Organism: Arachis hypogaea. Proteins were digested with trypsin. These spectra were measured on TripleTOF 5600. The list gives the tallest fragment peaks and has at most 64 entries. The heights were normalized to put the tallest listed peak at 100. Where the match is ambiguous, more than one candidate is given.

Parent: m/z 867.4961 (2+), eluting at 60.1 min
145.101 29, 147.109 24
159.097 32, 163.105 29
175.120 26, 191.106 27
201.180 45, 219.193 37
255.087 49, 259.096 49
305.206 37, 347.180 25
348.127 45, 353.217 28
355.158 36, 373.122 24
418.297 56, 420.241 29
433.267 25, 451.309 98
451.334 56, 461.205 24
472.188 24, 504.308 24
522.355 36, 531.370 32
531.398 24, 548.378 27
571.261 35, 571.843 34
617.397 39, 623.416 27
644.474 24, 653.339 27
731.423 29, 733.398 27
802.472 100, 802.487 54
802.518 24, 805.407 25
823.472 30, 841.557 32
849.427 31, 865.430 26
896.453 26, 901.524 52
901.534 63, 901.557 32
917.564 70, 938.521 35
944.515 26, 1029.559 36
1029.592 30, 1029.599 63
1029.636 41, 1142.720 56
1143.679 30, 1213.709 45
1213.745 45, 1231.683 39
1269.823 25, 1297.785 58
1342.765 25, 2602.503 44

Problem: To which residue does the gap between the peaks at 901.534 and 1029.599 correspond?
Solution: A gap of 128.065 fits glutamine (Q), residue mass 128.059.

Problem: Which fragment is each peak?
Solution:
m/z 433.267: b2+
m/z 504.308: b3+
m/z 617.397: b4+
m/z 731.423: b5+
m/z 802.472: b6+
m/z 901.534: b7+
m/z 1029.599: b8+
m/z 1213.709: b10+
m/z 1342.765: b11+

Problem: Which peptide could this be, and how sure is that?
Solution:
* [iTRAQ8plex]-GAALNAVQIAEM[Oxidation]LL 0.99

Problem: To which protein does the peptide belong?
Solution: aspartate-semialdehyde dehydrogenase (Ahy_A03g010781, A0A445DNJ6), residues 363 to 376; number of other genes with the same peptide: 1.